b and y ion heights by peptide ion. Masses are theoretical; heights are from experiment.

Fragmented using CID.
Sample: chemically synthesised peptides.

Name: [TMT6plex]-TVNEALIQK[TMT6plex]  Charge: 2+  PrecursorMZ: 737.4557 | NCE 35
331.22 28 b1
376.28 33 y1
430.29 23 b2
465.79 2 y6²⁺
504.33 58 y2
522.82 2 y7²⁺
544.33 23 b3
572.35 7 y8²⁺
617.42 41 y3
673.37 52 b4
730.50 100 y4
744.41 19 b5
801.54 27 y5
857.49 37 b6
930.58 10 y6
970.58 29 b7
1044.63 17 y7
1098.64 10 b8
1143.69 10 y8

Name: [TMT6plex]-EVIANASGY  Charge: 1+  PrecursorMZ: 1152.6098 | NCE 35
359.21 21 b1
458.28 50 b2
571.37 67 b3
642.40 60 b4
695.34 1 y7
756.45 83 b5
794.40 2 y8
827.48 100 b6
914.51 69 b7
971.54 37 b8

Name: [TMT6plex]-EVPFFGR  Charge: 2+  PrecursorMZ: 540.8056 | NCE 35
175.12 15 y1
232.14 3 y2
359.21 79 b1
361.70 27 y6²⁺
379.21 6 y3
458.28 94 b2
526.28 5 y4
555.33 6 b3
623.33 100 y5
702.40 94 b4
722.40 73 y6
849.47 45 b5
906.49 35 b6

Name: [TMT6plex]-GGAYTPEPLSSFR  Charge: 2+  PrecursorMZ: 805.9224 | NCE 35
287.19 6 b1
322.19 1 y2
344.21 11 b2
409.22 3 y3
415.25 20 b3
418.22 1 y7²⁺
496.25 6 y4
578.31 36 b4
609.34 2 y5
634.32 2 y11²⁺
662.83 3 y12²⁺
679.36 55 b5
706.39 100 y6
776.41 6 b6
835.43 4 y7
905.46 96 b7
932.48 57 y8
1002.51 3 b8
1033.53 30 y9
1115.59 12 b9
1196.59 21 y10
1202.63 6 b10
1267.63 18 y11
1289.66 4 b11
1324.65 6 y12
1436.73 10 b12

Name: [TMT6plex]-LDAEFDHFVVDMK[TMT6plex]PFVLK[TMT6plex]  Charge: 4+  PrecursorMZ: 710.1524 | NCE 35
245.18 1 y2²⁺
343.25 1 b1
376.28 12 y1
416.78 2 y5²⁺
458.28 11 b2
489.36 15 y2
529.32 92 b3
545.34 1 y10³⁺
588.43 21 y3
594.36 10 y11³⁺
595.41 10 y6²⁺
602.80 87 b8²⁺
640.05 11 y12³⁺
652.33 65 b9²⁺
658.36 17 b4
660.93 49 y7²⁺
669.35 50 b13³⁺
678.39 5 y13³⁺
701.86 13 b10²⁺
718.44 30 y8²⁺
727.42 6 y14³⁺
735.50 4 y4
750.73 9 b15³⁺
759.38 38 b11²⁺
767.98 100 y9²⁺
770.43 2 y15³⁺
783.75 8 b16³⁺
794.11 16 y16³⁺
805.43 6 b5
817.51 72 y10²⁺
821.44 5 b17³⁺
824.90 3 b12²⁺
832.55 70 y5
891.04 65 y11²⁺
920.46 42 b6
959.57 1 y12²⁺
1003.53 7 b13²⁺
1057.52 5 b7

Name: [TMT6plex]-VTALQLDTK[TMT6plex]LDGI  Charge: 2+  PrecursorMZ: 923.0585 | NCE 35
329.24 4 b1
430.29 4 b2
501.32 7 b3
614.41 8 b4
714.94 10 b9²⁺
742.47 10 b5
771.49 10 b10²⁺
774.49 2 y5
829.00 100 b11²⁺
855.55 5 b6
857.51 11 b12²⁺
875.54 20 y6
970.58 19 b7
990.57 7 y7
1071.62 2 b8
1103.65 7 y8
1231.71 5 y9
1344.79 4 y10
1415.83 3 y11
1516.88 7 y12